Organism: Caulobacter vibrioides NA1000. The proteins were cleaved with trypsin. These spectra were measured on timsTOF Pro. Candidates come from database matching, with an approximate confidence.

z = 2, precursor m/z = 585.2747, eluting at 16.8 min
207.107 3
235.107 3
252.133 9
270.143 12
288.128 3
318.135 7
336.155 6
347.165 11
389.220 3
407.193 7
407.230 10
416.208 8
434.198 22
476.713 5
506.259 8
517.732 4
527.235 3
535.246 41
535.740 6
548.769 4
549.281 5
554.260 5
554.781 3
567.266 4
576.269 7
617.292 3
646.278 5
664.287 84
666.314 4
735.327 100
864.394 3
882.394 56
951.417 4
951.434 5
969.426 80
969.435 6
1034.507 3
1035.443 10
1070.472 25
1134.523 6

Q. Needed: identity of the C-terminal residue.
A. Arginine, written R.

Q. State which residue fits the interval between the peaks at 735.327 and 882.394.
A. gap=147.067; residue=phenylalanine (F); residue mass=147.068

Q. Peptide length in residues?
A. 11 amino acid residues.

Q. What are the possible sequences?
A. {"VTSFAETSDGR": "secure"}

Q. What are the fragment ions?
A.
235.107 → internal SF
270.143 → b3-H2O
336.155 → internal TSF
347.165 → y3
407.193 → internal TSFA
434.198 → y4
506.259 → b5
535.246 → y5
535.740 → y10++
576.269 → p-H2O++
617.292 → b6-H2O
646.278 → y6-H2O
664.287 → y6
735.327 → y7
882.394 → y8
951.417 → y9-H2O
969.426 → y9
1070.472 → y10

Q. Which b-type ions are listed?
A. b5.